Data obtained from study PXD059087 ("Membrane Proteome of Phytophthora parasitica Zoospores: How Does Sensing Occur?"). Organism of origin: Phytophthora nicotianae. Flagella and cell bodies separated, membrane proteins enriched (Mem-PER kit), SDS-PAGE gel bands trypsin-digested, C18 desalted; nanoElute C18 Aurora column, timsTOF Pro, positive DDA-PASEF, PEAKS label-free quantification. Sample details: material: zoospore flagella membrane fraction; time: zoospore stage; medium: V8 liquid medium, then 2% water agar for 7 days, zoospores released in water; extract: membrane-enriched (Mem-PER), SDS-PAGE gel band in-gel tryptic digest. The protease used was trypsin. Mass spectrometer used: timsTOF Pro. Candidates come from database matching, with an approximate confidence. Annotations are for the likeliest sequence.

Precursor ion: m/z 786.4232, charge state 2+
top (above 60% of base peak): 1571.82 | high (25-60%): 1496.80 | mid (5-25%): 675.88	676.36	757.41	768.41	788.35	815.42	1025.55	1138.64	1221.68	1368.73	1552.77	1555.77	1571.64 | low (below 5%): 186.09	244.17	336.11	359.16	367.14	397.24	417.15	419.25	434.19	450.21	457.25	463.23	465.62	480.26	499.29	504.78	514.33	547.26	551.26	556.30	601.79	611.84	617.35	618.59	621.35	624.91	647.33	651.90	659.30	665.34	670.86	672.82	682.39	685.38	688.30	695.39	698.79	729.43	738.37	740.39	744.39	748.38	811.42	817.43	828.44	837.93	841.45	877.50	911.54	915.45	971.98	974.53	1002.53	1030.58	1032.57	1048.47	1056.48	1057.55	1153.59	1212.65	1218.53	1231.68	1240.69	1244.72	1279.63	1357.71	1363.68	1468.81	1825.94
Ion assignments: 434.19 [y4] | 547.26 [y5] | 757.41 [y7] | 828.44 [y8] | 1153.59 [y11] | 419.25 [b4] | 556.30 [b5] | 744.39 [b7] | 815.42 [b8] | 1025.55 [b10] | 1138.64 [b11] | 1368.73 [b13] | 1496.80 [b14] | 740.39 [y7-NH3] | 811.42 [y8-NH3] | 1221.68 [b12-H2O] | 1571.82 [p]
Proposed peptide: HAPIHTSAPLLTEQG
Confidence: 90%
Monoisotopic mass: 1570.8104 Da
Matched intensity: 57%
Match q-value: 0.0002
Organism: Phytophthora nicotianae
Neutral mass: 1570.832 Da
Cleavage: one end was not made by the enzyme
Order not fixed by the main ion series: H1-I4, T6-S7, P9-L10, T12-E13